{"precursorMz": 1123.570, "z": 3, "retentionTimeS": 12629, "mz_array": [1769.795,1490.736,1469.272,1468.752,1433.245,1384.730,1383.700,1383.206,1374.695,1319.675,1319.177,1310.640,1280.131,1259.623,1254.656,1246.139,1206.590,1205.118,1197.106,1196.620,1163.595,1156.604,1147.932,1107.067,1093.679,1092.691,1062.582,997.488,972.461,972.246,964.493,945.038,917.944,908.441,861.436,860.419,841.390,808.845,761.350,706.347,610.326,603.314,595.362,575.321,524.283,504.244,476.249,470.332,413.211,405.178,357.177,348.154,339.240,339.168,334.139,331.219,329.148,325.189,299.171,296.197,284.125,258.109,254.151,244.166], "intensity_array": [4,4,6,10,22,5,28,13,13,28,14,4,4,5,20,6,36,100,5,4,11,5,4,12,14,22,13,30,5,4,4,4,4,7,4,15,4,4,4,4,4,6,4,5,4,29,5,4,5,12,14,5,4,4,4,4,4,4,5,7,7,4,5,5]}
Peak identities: 1205.118 -> y21++, 997.488 -> y7, 504.244 -> b5, 1383.700 -> y24++ isotope, 1319.675 -> y23++ isotope, 1254.656 -> y22++, 860.419 -> b8, 1319.177 -> y23++, 357.177 -> VQE internal, 1374.695 -> y24-NH3++, 1383.206 -> y24++, 1107.067 -> y19++, 405.178 -> GFEA internal, 296.197 -> VPV internal, 908.441 -> y15++, 1246.139 -> y22-NH3++, 603.314 -> b6, 1156.604 -> y20++, 972.461 -> y16++, 299.171 -> AVQ internal, 348.154 -> FEA internal, 476.249 -> a5, 575.321 -> a6, 254.151 -> PVG internal, 1196.620 -> y21-NH3++, 258.109 -> QE internal, 325.189 -> VQP internal, 331.219 -> y2, 339.168 -> VQE-H2O internal, 334.139 -> GFE internal
Peptide: VGFEAVQEVPVGLVQPASATLYDYYNPERR isolated at M+1 [50%] / VGFEAVQ(+0.98)EVPVGLVQPASATLYDYYNPERR [40%]
Either deamidation, or the instrument picked a heavier isotope.

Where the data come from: Taxonomy: Homo sapiens. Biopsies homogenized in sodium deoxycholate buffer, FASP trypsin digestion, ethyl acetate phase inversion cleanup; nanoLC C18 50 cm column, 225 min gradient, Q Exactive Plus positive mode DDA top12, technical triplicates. Conditions of this sample: material: colon mucosa biopsy (sigmoid); clinical group: ulcerative colitis (non-inflamed tissue); method: nanoLC C18, Q Exactive Plus, positive DDA, label-free. Fragmentation used: HCD.